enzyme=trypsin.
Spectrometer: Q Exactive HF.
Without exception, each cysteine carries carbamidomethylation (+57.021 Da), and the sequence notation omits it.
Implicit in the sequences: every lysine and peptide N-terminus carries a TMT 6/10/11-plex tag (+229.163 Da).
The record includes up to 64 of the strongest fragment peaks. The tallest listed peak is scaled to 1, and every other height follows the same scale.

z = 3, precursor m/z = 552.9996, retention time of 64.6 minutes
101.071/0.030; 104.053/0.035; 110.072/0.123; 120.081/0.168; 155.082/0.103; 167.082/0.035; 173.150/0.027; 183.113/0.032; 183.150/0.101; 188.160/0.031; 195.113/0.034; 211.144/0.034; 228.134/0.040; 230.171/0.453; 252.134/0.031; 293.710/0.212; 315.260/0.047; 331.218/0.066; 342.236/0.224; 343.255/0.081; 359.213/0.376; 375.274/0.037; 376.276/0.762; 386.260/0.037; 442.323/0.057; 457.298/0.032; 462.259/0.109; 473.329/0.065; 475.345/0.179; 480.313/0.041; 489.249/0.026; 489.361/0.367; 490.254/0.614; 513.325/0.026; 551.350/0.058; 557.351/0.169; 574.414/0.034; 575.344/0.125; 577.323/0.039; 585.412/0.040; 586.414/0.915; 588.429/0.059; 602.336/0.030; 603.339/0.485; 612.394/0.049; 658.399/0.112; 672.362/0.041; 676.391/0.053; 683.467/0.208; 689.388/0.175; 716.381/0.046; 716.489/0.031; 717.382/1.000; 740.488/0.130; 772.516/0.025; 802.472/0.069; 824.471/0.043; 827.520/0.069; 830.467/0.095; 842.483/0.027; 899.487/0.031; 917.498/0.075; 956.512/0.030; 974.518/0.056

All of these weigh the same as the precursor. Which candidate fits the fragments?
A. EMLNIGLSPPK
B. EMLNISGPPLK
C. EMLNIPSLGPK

It's B: EMLNISGPPLK. Per candidate, the matched b and y ions number 8 for A, 15 for B and 8 for C.

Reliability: very high
Fragment ions: immonium M (104.053) | internal GP (155.082) | internal PL-CO (183.150) | internal PP (195.113) | internal PL (211.144) | internal LN (228.134) | tag ion (230.171) | internal GPP (252.134) | y3++ (293.710) | a1+ (331.218) | y4++ (342.236) | b1+ (359.213) | y1+ (376.276) | a2+ (462.259) | y2+ (489.361) | b2+ (490.254) | a3+ (575.344) | y3+ (586.414) | b3+ (603.339) | y4+ (683.467) | a4+ (689.388) | b4+ (717.382) | y5+ (740.488) | a5+ (802.472) | y6+ (827.520) | b5+ (830.467) | b6-H2O+ (899.487) | b6+ (917.498) | b7-H2O+ (956.512) | b7+ (974.518)